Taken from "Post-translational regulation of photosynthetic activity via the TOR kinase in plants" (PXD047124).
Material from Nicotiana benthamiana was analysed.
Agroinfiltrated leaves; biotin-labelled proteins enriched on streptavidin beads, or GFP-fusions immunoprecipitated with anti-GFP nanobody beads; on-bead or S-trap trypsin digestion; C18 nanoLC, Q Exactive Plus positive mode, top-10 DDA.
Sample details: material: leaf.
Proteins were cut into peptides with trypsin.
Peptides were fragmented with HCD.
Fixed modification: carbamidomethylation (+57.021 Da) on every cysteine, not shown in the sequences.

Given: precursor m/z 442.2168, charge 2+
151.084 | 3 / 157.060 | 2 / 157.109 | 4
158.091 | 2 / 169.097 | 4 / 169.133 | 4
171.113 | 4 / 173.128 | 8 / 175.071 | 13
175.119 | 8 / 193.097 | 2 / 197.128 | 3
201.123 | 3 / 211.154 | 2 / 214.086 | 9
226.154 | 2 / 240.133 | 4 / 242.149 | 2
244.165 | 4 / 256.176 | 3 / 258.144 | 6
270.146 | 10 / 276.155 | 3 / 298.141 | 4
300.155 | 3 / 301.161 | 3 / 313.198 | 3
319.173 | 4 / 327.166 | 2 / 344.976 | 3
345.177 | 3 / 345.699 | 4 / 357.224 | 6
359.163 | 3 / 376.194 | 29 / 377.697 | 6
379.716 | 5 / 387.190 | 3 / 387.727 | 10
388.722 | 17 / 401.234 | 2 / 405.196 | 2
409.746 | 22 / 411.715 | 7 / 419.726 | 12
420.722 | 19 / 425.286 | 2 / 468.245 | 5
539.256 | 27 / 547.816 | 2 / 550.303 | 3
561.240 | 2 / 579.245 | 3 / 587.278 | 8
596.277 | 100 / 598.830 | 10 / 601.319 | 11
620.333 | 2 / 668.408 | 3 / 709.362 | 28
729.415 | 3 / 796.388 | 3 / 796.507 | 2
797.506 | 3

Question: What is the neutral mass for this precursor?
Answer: M = (m/z − 1.00728) × 2 = 882.419 Da.

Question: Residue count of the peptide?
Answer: Length: 9 residues.

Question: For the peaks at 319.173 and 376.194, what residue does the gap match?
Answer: Difference 57.021, in line with glycine (G) (residue mass 57.021).

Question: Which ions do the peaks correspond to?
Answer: 157.060 b(2)-H2O | 157.109 y(1)-H2O | 158.091 y(1)-NH3 | 171.113 int. LG | 173.128 int. SL-CO | 175.071 b(2) | 175.119 y(1) | 201.123 int. SL | 240.133 int. SLG-H2O | 258.144 int. SLG | 270.146 b(3)-H2O | 301.161 y(3)-H2O | 319.173 y(3) | 327.166 b(4)-H2O | 345.177 b(4) | 359.163 y(4)-NH3 | 376.194 y(4) | 539.256 y(5) | 596.277 y(6) | 709.362 y(7) | 796.388 y(8)

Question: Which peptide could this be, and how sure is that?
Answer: {"SSLGYGGSR": 0.99}

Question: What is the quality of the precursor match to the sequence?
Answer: Theoretical m/z 442.2170; mass error -0.6 ppm.

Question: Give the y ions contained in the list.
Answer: y1, y3, y4, y5, y6, y7 and y8.